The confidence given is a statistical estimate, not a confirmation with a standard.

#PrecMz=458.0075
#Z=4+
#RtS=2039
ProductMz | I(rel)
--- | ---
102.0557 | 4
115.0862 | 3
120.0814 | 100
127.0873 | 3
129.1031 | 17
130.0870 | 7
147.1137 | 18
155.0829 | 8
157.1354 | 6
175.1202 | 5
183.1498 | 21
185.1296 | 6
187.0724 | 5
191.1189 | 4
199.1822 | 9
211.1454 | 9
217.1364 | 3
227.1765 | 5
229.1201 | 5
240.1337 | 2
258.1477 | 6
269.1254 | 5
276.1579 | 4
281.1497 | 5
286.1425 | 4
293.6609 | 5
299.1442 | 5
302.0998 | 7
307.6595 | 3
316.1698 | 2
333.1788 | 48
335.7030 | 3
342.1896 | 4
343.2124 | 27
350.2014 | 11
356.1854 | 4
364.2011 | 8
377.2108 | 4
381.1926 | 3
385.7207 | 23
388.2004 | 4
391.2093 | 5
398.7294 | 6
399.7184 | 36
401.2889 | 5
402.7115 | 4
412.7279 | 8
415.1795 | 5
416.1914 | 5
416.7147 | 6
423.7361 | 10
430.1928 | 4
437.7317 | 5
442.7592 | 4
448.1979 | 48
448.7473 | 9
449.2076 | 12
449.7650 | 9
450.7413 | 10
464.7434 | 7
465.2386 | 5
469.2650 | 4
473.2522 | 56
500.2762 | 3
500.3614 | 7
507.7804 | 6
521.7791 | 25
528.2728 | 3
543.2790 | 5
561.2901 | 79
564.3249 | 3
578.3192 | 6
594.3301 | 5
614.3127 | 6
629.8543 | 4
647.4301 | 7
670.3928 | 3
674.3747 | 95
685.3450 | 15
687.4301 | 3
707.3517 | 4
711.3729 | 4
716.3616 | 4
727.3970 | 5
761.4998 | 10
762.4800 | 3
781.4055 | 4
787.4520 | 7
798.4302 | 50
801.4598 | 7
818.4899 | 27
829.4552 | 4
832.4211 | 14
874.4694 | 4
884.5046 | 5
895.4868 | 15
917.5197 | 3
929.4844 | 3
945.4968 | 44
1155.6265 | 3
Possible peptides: {"KHSNFIAFPILLDGEK": "99%"}
Monoisotopic mass: 1827.9883 Da; Bonds covered: 11 of 15; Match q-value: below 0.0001; Measured neutral mass: 1828.001 Da; Order not shown by the fragments: K1-F5
Assigned peaks:
mz,ion
102.0557,imm. E
120.0814,imm. F
129.1031,y1-H2O
130.0870,y1-NH3
147.1137,y1
157.1354,int. IA-CO
183.1498,int. PI-CO
185.1296,int. IA
187.0724,int. GE
199.1822,int. IL-CO
211.1454,int. PI
227.1765,int. IL
229.1201,int. LD
258.1477,y2-H2O
276.1579,y2
281.1497,y5++
286.1425,int. LDG
299.1442,b5-NH3++
302.0998,int. DGE
307.6595,b5++
333.1788,y3
364.2011,b6++
385.7207,y7-NH3++
391.2093,b7-NH3++
399.7184,b7++
430.1928,y4-H2O
442.7592,y8++
448.1979,y4
464.7434,b8-NH3++
473.2522,b8++
507.7804,y9-NH3++
521.7791,b9++
543.2790,y5-H2O
561.2901,y5
578.3192,b10++
614.3127,b5
674.3747,y6
727.3970,b6
781.4055,b7-NH3
787.4520,y7
798.4302,b7
884.5046,y8
945.4968,b8
1155.6265,b10

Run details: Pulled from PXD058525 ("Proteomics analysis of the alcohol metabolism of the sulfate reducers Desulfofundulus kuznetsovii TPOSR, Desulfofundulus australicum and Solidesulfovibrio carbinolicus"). Conditions of this sample: material: cells; genotype: wild type; treatment: electron donor: methanol; dose: 20 mM; medium: sulfate basal medium with cobalt and vitamin B12; time: mid-exponential phase. Enzymatic digestion was performed using trypsin. Spectra were acquired by HCD fragmentation; the instrument was Orbitrap Exploris 480.